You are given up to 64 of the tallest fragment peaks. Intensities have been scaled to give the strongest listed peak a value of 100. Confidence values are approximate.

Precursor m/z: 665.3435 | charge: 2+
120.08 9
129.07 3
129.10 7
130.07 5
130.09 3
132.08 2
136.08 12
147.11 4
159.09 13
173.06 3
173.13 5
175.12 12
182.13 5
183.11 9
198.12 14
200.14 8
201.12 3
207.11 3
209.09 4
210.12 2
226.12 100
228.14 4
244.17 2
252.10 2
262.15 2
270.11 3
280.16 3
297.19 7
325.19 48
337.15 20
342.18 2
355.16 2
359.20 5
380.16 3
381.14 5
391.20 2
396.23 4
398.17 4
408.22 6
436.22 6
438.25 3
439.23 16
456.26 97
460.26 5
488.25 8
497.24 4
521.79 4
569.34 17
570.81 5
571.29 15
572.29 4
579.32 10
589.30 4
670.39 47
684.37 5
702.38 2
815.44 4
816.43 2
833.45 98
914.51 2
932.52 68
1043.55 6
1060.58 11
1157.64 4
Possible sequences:
#1 [Carbamyl]-EPQVYTLPPSR - 0.90
Chemical formula: C59H92N16O19
Backbone bonds with an ion: 10 of 10
Measured neutral mass: 1328.672 Da
Residues the ladder does not order: none
Assigned peaks: 136.08 -> immonium Y | 173.06 -> b1+ | 175.12 -> y1+ | 198.12 -> internal PQ-CO | 200.14 -> internal QV-CO | 226.12 -> internal PQ | 228.14 -> internal QV | 252.10 -> b2-H2O+ | 262.15 -> y2+ | 270.11 -> b2+ | 325.19 -> internal PQV | 342.18 -> y3-NH3+ | 359.20 -> y3+ | 380.16 -> b3-H2O+ | 381.14 -> b3-NH3+ | 391.20 -> internal QVY | 398.17 -> b3+ | 408.22 -> y7-H2O++ | 438.25 -> y4-H2O+ | 439.23 -> y4-NH3+ | 456.26 -> y4+ | 488.25 -> internal PQVY | 497.24 -> b4+ | 521.79 -> y9-H2O++ | 569.34 -> y5+ | 570.81 -> y10-NH3++ | 579.32 -> y10++ | 589.30 -> internal PQVYT | 670.39 -> y6+ | 702.38 -> internal PQVYTL | 815.44 -> y7-H2O+ | 816.43 -> y7-NH3+ | 833.45 -> y7+ | 914.51 -> y8-H2O+ | 932.52 -> y8+ | 1043.55 -> y9-NH3+ | 1060.58 -> y9+ | 1157.64 -> y10+

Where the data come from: The sample analysed here came from Homo sapiens. Sample details: material: cord blood serum; clinical group: HLA-conferred type 1 diabetes risk; time: birth. Cleavage enzyme: trypsin. For these measurements the instrument was Q Exactive HF and fragmentation was done by HCD.